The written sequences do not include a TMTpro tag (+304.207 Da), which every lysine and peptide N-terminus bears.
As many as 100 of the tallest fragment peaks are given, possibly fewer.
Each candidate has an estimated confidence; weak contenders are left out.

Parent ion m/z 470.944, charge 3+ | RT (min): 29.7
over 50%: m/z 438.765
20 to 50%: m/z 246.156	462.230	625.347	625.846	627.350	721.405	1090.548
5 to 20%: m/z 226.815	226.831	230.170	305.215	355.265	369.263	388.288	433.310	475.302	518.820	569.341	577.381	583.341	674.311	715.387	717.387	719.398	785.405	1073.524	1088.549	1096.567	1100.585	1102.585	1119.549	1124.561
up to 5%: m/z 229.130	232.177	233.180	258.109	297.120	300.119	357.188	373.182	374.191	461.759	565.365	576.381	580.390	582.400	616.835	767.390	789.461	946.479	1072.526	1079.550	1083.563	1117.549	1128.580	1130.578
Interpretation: KPDSEAR
Chance of being right: 85%
Not ruled out: another sequence or form (confidence 15%)
Mods: only the fixed ones
Chemical formula: C48[13C]14H105N13[15N]4O19
Calculated monoisotopic mass: 1409.8124 Da
Intensity explained: 23%
Backbone bonds with an ion: 4 of 6
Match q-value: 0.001
Protein: Penicillin-binding protein 1A (mrcA, Q6MRC8)
Protein positions: 424-430
Order not fixed by the main ion series: P2-D3, A6-R7
Assigned peaks: 246.156 y(2) +AR; 462.230 y(4) +SE; 674.311 y(6) +PD; 369.263 b(1)++ +K; 475.302 b(3)++ +PD; 518.820 b(4)++ +S; 583.341 b(5)++ +E; 229.130 y(2)-NH3; 357.188 y(3)-H2O; 300.119 internal PDS; 305.215 intact tag

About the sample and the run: Sample species: Bdellovibrio bacteriovorus HD100. The sample: strain: HD100 and K-12 MG1655; material: cell pellet; genotype: wild type; medium: Ca/HEPES buffer. Proteins were proteolysed with trypsin. The data come from Orbitrap Fusion Lumos.